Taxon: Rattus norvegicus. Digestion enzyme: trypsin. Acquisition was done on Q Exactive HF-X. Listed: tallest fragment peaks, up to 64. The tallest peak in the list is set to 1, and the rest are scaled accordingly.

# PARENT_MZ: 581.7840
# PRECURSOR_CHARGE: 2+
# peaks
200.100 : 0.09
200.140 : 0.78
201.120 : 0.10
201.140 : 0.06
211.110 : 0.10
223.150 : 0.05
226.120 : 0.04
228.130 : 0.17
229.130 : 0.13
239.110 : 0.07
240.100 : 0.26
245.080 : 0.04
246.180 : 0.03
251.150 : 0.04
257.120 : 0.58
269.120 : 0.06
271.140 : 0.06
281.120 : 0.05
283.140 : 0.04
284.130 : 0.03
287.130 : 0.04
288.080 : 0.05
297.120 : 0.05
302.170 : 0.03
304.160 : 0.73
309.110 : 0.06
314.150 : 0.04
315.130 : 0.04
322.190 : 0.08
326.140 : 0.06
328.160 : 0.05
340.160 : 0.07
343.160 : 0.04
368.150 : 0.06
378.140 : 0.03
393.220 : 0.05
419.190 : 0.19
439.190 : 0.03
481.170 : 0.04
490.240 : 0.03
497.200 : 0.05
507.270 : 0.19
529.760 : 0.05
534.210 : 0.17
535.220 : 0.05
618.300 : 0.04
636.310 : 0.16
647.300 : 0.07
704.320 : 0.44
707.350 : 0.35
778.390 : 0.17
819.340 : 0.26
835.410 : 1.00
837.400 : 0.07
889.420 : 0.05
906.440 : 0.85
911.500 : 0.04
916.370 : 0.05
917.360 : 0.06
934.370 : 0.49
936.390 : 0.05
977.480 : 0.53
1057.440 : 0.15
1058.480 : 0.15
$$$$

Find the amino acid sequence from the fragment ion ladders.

Precursor: m/z 581.7840; charge: 2+; neutral mass: 1161.553 Da.

y series, reading in from the C-terminus, initial value water plus a proton (19.018):
y2 322.190: +303.172 = tentatively F + R, order unknown
y3 393.220: +71.030 = A
y4 507.270: +114.050 = N
y5 636.310: +129.040 = E
y6 707.350: +71.040 = A
y7 778.390: +71.040 = A
y8 835.410: +57.020 = G
y9 906.440: +71.030 = A
y10 977.480: +71.040 = A
From the final y ion to the full peptide (MH+): 185.08 = tentatively A + N, or G + Q, order unknown

b series | from N-terminus | start H+ (1.007):
b? 257.120: +256.113 = a gap consistent with Q + Q
b? 328.160: +71.040 = A

These singly charged ions give only part of the sequence: <gap 185.08>AAGAAENA<gap 303.172>.

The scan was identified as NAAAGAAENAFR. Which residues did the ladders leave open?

- NA: calculated 185.080, observed 185.08
- FR: calculated 303.170, observed 303.172
Its calculated mass is 1161.553 Da, and the precursor gives 1161.553.

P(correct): 0.99
Ion assignments: 322.19 [y2], 393.22 [y3], 507.27 [y4], 636.31 [y5], 707.35 [y6], 778.39 [y7], 835.41 [y8], 906.44 [y9], 977.48 [y10], 257.12 [b3], 328.16 [b4], 490.24 [y4-NH3], 618.30 [y5-H2O], 889.42 [y9-NH3], 239.11 [b3-H2O], 240.10 [b3-NH3], 368.15 [b5-NH3], 439.19 [b6-NH3], 229.13 [a3], 271.14 [int(AAAG)], 297.12 [int(AEN-H2O)], 315.13 [int(AEN)]